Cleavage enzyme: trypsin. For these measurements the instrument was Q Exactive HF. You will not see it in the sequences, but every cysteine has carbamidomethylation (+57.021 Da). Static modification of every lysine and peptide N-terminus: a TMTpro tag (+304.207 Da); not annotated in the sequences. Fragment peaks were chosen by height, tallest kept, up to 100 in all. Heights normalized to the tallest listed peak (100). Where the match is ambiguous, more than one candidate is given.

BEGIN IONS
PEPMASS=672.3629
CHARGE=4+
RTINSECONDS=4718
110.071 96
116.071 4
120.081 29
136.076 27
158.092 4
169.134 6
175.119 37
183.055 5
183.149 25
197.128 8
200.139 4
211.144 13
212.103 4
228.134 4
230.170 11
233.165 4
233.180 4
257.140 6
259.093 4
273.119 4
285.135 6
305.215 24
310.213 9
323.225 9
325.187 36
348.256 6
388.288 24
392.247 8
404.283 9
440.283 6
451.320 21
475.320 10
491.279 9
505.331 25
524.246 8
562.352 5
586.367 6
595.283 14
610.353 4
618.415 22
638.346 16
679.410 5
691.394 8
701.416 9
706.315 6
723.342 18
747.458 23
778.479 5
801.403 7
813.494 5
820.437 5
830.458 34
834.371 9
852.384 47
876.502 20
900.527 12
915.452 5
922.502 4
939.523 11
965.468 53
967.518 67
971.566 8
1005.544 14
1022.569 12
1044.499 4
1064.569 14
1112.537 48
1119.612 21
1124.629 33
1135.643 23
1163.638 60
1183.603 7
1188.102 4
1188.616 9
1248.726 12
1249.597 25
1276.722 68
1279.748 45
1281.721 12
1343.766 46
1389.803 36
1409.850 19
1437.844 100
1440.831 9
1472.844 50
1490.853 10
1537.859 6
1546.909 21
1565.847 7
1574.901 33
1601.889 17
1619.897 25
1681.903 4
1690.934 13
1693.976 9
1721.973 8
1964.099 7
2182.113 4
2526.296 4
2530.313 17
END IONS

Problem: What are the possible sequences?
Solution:
* SLLEEEKHFIEQASFDR: confident, 99%

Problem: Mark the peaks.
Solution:
m/z 110.071: imm H
m/z 120.081: imm F
m/z 158.092: y1-NH3
m/z 175.119: y1
m/z 273.119: y2-NH3
m/z 305.215: cleaved tag
m/z 392.247: b1
m/z 505.331: b2
m/z 524.246: y4
m/z 595.283: y5
m/z 618.415: b3
m/z 691.394: internal-EEK
m/z 706.315: y6-NH3
m/z 723.342: y6
m/z 747.458: b4
m/z 820.437: internal-EEEK
m/z 834.371: y7-H2O
m/z 852.384: y7
m/z 876.502: b5
m/z 965.468: y8
m/z 1005.544: b6
m/z 1112.537: y9
m/z 1249.597: y10
m/z 1409.850: a7
m/z 1437.844: b7
m/z 1546.909: a8
m/z 1574.901: b8
m/z 1681.903: y11
m/z 1693.976: a9
m/z 1721.973: b9
m/z 1964.099: b11
m/z 2182.113: y15

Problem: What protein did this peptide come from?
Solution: NACHT and WD repeat domain containing 2 (Nwd2, A0A0G2JZT1), residues 804 to 820.